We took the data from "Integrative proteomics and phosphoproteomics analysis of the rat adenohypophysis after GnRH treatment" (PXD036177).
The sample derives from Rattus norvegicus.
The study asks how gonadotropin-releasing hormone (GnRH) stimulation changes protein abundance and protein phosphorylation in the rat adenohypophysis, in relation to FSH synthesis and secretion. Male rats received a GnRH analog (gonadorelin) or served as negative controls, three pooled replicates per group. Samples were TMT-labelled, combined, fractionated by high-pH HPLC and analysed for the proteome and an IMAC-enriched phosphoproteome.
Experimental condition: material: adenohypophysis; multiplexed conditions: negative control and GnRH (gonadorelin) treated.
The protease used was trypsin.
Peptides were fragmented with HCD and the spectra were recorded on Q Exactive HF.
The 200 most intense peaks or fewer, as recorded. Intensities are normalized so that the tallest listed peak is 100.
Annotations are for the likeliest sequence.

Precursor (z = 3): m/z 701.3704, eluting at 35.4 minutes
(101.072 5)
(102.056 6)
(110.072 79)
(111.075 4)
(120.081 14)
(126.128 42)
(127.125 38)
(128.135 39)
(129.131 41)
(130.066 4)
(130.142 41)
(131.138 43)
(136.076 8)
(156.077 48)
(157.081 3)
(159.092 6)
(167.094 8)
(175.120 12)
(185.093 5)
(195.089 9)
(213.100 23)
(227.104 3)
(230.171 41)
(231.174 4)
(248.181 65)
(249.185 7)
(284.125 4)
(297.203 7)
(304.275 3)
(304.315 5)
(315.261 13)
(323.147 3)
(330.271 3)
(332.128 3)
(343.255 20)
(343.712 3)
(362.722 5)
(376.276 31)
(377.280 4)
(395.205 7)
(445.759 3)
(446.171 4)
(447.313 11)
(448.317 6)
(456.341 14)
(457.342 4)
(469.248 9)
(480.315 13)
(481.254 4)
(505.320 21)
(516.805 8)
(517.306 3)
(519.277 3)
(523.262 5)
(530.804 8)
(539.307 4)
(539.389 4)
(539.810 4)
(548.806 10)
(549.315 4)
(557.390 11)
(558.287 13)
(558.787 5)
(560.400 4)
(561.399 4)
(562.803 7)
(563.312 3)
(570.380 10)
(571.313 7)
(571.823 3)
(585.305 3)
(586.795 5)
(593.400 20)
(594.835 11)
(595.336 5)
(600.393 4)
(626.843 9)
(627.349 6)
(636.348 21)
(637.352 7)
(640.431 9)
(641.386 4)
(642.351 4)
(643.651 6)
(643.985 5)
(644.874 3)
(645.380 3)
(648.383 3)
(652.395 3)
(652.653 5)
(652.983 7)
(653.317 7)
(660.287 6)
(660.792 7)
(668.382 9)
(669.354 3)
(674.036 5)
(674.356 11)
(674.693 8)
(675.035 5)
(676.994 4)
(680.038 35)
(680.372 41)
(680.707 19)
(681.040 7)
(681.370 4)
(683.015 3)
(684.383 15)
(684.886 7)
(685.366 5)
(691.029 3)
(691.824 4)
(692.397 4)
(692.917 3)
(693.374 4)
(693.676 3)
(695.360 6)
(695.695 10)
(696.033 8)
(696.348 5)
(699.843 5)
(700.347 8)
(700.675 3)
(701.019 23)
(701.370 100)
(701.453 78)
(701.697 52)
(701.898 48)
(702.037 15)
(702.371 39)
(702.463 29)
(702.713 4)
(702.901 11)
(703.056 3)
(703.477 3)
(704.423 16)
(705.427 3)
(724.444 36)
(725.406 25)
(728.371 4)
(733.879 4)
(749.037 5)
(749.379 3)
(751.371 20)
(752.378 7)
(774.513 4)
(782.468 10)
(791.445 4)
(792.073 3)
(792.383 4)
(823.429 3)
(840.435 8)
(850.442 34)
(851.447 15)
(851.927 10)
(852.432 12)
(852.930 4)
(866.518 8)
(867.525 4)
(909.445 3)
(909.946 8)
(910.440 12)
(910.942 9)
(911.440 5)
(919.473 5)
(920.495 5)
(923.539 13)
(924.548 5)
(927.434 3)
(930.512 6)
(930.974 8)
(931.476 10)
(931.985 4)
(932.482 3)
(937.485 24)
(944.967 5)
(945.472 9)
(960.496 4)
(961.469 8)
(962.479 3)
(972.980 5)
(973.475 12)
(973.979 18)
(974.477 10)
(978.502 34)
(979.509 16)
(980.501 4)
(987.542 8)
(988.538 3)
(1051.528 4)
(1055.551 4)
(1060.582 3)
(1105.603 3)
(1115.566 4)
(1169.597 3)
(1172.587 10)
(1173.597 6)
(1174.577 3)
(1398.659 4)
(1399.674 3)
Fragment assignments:
175.120: y1
395.205: y3
523.262: y4
636.348: y5
751.371: y6
850.442: y7
978.502: y8
1115.566: y9
558.287: y9++
1172.587: y10
586.795: y10++
1398.659: y12
343.255: b1
456.341: b2
557.390: b3
704.423: b4
930.512: b6
987.542: b7
562.803: b8++
626.843: b9++
733.879: b11++
960.496: y8-H2O
961.469: y8-NH3
866.518: b6-CH4SO
923.539: b7-CH4SO
315.261: a1
680.038: p-CH4SO+++
695.360: p-H2O+++
695.695: p-NH3+++
701.370: p+++
284.125: int. PEG
323.147: int. GHQ
101.072: imm(Q)
102.056: imm(E)
110.072: imm(H)
136.076: imm(Y)
230.171: intact tag
126.128: reporter
127.125: reporter
128.135: reporter
129.131: reporter
130.142: reporter
131.138: reporter
111.075: imm(H) isotope
231.174: intact tag isotope
457.342: b2 isotope
558.787: y9++ isotope
627.349: b9++ isotope
637.352: y5 isotope
680.372: p-CH4SO+++ isotope
680.707: p-CH4SO+++ 2nd isotope
681.040: p-CH4SO+++ 3rd isotope
696.033: p-NH3+++ isotope
705.427: b4 isotope
752.378: y6 isotope
851.447: y7 isotope
867.525: b6-CH4SO isotope
924.548: b7-CH4SO isotope
962.479: y8-NH3 isotope
979.509: y8 isotope
988.538: b7 isotope
1173.597: y10 isotope
1399.674: y12 isotope
ID: [TMT6plex]-ILTM[Oxidation]PEGHQVDLQGYR
Estimated confidence: 99%
Mods: a TMT 6/10/11-plex tag on the N-terminus and oxidation on M4
Monoisotopic mass: 2101.0829 Da
From protein: ATP-binding cassette sub-family A member 2 (Abca2, Q9ESR9)